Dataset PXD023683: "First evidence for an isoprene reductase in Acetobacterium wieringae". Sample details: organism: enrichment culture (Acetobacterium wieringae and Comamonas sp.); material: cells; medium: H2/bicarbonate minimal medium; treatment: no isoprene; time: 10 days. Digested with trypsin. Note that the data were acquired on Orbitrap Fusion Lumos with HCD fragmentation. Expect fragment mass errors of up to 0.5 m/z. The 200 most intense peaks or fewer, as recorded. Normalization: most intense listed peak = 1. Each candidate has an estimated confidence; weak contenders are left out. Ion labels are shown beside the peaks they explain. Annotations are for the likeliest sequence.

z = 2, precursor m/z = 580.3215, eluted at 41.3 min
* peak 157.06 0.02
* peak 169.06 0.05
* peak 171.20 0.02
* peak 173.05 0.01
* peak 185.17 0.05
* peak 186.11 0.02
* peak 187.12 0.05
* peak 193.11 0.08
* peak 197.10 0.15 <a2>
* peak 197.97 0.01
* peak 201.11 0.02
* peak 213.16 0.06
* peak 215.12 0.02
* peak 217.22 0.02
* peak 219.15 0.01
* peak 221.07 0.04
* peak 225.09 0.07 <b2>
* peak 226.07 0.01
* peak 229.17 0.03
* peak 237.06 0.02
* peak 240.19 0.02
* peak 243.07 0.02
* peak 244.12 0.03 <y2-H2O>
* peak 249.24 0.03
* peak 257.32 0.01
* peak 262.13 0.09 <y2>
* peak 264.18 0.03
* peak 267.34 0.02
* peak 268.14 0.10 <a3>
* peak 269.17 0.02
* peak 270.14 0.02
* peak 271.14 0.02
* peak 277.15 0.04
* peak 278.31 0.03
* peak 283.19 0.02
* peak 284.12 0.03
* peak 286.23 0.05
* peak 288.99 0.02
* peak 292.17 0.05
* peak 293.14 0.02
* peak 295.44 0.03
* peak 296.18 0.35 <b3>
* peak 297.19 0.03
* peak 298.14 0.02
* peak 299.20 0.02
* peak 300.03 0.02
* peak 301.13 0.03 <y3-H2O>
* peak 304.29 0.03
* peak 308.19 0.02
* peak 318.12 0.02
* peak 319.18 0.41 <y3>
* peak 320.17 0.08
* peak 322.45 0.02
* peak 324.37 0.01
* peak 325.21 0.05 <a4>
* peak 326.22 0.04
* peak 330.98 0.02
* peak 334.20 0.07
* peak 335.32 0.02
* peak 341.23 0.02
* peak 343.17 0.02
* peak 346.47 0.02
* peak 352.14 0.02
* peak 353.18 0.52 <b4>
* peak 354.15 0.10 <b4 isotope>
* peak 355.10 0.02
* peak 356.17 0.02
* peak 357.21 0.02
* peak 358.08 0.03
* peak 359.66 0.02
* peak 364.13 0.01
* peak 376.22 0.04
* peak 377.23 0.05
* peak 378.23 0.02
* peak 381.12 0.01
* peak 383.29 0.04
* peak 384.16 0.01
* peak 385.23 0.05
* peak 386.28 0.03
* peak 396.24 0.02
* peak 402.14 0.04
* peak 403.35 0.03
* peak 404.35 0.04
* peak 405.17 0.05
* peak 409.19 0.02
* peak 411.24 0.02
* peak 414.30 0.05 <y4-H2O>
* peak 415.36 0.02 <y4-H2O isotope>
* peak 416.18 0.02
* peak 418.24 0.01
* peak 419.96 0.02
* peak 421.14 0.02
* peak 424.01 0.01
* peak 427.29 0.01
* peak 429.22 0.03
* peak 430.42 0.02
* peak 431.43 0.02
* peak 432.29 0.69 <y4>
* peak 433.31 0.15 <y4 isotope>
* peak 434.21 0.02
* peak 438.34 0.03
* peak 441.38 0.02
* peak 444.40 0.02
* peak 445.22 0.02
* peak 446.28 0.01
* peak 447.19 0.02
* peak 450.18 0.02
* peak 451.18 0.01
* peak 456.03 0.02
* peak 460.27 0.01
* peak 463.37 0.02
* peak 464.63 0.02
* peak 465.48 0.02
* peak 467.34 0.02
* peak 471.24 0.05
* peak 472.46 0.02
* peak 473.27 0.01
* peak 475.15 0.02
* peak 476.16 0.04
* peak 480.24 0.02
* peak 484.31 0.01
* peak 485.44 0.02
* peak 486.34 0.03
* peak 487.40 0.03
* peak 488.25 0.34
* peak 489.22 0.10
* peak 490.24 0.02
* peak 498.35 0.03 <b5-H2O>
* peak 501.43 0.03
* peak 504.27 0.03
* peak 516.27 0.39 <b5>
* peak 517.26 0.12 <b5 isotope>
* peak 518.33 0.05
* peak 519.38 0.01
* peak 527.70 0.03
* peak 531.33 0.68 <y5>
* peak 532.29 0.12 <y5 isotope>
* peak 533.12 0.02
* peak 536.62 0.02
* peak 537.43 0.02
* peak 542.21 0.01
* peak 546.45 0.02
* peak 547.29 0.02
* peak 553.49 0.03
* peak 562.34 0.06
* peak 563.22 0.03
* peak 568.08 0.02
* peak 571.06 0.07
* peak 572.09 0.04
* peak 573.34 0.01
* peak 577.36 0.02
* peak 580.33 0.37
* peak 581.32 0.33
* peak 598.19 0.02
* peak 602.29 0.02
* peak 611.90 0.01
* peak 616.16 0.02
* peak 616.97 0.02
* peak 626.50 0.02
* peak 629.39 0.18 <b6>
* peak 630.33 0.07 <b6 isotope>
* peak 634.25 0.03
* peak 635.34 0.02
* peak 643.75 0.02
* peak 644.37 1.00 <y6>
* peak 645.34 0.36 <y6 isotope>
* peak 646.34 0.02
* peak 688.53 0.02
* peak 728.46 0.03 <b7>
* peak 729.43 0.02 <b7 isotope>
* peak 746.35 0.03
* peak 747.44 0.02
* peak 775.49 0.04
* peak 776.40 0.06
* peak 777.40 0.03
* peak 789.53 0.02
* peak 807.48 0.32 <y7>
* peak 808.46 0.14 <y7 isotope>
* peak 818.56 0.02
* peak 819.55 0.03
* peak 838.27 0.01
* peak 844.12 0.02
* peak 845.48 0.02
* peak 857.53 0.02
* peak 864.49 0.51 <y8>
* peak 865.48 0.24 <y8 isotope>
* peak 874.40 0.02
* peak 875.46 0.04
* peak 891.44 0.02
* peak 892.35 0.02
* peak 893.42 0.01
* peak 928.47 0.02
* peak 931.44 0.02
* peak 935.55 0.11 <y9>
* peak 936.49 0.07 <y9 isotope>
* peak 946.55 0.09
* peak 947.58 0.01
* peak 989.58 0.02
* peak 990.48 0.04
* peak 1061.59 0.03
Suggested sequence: [-17.0265]-QLAGYLVLGDK, 99%
PTMs: cyclisation to pyroglutamate on the N-terminus
Calculated monoisotopic mass: 1158.6285 Da
Mass error: -0.0 ppm
Share of listed intensity explained: 57%
Bond coverage: 8 of 10
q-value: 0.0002
Measured neutral mass: 1158.628 Da
Order taken from the database: Q1-L2, D10-K11